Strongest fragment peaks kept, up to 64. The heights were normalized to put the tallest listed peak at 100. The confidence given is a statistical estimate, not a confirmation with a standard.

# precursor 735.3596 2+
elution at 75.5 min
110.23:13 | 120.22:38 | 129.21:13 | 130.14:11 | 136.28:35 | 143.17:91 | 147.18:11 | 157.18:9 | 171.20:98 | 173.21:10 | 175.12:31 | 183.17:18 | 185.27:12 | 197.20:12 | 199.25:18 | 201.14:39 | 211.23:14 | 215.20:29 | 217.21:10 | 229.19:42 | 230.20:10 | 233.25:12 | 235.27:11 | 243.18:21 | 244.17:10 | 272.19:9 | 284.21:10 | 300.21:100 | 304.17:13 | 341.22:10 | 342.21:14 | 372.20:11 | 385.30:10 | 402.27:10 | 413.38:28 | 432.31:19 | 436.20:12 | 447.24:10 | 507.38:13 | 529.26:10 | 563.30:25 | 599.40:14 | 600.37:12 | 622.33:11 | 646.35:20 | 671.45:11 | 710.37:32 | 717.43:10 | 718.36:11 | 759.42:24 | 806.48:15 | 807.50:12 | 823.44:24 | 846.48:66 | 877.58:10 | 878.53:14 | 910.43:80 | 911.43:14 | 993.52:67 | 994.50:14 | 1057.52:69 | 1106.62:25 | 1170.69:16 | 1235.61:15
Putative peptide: AVELFSLM[Oxidation]MQER
P(correct): 95%
Modified residues: oxidation on M8
Formula: C63H104N16O20S2
Theoretical neutral mass: 1468.7054 Da
Precursor error: -0.5 ppm
Matched intensity: 48%
Bonds covered: 10 of 11
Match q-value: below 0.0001
Precursor neutral mass: 1468.705 Da
Order not shown by the fragments: A1-V2
Explained peaks:
imm. F	120.22
a2	143.17
y1-H2O	157.18
b2	171.20
y1	175.12
a3	272.19
b3	300.21
y2	304.17
a4	385.30
b4	413.38
y3	432.31
y8^2	529.26
y4	563.30
y5	710.37
y6	823.44
y7	910.43
y7 iso1	911.43
y8	1057.52
y9	1170.69

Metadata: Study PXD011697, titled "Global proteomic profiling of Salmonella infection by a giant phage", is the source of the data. This one is from Salmonella phage SPN3US. The protein sample was treated with trypsin for digestion. MS/MS acquired on Orbitrap Fusion Lumos. The fragment scans are low resolution (about ±0.5 m/z).